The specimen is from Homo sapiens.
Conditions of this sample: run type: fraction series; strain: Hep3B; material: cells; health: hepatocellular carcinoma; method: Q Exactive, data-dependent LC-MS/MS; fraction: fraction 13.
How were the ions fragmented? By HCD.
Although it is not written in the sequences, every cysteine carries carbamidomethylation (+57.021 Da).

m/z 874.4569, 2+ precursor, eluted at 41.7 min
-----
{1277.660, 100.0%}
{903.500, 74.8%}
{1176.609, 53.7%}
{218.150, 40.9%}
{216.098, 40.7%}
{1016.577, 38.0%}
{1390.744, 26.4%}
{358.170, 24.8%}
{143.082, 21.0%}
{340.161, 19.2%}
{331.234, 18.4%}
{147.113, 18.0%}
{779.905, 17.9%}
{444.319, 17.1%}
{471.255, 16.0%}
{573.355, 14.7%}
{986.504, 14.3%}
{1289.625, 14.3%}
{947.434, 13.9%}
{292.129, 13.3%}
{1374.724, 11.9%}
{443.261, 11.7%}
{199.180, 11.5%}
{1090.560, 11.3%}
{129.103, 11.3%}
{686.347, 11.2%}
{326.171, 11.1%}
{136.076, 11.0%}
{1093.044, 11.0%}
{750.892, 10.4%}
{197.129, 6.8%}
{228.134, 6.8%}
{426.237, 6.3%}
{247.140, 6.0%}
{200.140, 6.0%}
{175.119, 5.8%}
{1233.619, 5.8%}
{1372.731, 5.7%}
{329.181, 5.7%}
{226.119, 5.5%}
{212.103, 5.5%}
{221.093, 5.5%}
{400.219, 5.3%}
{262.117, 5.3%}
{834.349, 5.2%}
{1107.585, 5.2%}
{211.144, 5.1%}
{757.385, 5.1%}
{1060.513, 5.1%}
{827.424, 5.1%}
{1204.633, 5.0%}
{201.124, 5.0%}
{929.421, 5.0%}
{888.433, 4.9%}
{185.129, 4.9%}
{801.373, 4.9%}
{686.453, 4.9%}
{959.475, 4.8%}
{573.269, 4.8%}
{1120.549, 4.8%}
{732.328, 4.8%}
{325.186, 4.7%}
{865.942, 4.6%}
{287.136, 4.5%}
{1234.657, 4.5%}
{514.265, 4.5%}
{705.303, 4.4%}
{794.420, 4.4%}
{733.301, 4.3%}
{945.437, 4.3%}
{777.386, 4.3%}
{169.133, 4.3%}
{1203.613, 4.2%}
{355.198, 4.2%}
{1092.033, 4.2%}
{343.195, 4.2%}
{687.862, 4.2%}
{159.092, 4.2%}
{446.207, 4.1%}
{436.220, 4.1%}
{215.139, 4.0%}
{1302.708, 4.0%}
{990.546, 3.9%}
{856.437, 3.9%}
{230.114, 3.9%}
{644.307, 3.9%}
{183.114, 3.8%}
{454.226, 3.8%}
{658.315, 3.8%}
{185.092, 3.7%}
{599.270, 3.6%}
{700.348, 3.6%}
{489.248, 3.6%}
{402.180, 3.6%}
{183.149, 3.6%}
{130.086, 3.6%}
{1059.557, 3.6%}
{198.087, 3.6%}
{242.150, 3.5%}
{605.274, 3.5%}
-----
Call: AASQLTCLGCLELIAK
Probability correct: 99%
Close rivals: none
PTMs: only the fixed ones; Chemical formula: C74H130N20O24S2; Share of listed intensity explained: 63%; Bond coverage: 13 of 15; Source protein: UDP-N-acetylglucosamine--peptide N-acetylglucosaminyltransferase 110 kDa subunit (OGT, O15294); Location: 956-971; Taxon: Homo sapiens; Observed mass: 1746.899 Da; Stretches of unproven order: G9-C10
Peak assignments: 147.113 (y(1)), 218.150 (y(2)), 331.234 (y(3)), 444.319 (y(4)), 573.355 (y(5)), 686.453 (y(6)), 903.500 (y(8)), 1016.577 (y(9)), 1176.609 (y(10)), 1277.660 (y(11)), 1390.744 (y(12)), 143.082 (b(2)), 230.114 (b(3)), 358.170 (b(4)), 471.255 (b(5)), 732.328 (b(7)), 129.103 (y(1)-H2O), 130.086 (y(1)-NH3), 200.140 (y(2)-H2O), 201.124 (y(2)-NH3), 1372.731 (y(12)-H2O), 750.892 (y(13)-H2O^2), 794.420 (y(14)-H2O^2), 212.103 (b(3)-H2O), 340.161 (b(4)-H2O), 454.226 (b(5)-NH3), 443.261 (a(5)), 865.942 (p-NH3^2), 185.129 (int. IA), 197.129 (int. LT-H2O), 198.087 (int. SQ-H2O), 215.139 (int. LT), 216.098 (int. SQ), 242.150 (int. QL), 287.136 (int. ASQ), 329.181 (int. SQL), 400.219 (int. ASQL)